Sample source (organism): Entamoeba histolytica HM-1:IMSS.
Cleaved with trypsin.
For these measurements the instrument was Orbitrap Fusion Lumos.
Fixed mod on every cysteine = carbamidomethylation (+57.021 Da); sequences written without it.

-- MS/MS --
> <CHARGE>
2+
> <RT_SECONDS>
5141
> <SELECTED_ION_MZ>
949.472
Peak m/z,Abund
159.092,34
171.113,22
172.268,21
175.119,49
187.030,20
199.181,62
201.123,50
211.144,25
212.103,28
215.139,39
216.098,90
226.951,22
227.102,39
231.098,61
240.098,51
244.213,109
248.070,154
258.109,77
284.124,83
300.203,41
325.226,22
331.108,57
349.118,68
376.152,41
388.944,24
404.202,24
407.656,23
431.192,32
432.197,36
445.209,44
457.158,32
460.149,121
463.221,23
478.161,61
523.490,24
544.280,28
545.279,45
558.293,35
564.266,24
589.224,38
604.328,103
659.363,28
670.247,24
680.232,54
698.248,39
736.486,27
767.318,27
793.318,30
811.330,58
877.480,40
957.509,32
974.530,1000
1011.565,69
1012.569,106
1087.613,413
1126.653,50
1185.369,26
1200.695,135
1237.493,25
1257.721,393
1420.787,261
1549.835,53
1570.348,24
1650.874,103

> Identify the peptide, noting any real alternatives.
SCTEYGIIPAFELIER [99%]

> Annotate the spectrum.
974.530 → y8
1087.613 → y9
1257.721 → y11
1420.787 → y12
248.070 → b2
1200.695 → y10
460.149 → b4-H2O
1650.874 → y14
349.118 → b3
478.161 → b4
231.098 → TE internal
811.330 → b7
331.108 → b3-H2O
680.232 → b6-H2O
1549.835 → y13
175.119 → y1
445.209 → PAFE internal
877.480 → y7
698.248 → b6
558.293 → PAFEL internal
957.509 → y8-NH3
793.318 → b7-H2O
211.144 → IP internal
670.247 → a6
463.221 → EYGI internal
171.113 → GI internal

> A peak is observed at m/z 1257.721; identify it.
You are looking at y11 at m/z 1257.721, which corresponds to the last 11 residues (GIIPAFELIER), charge 1+.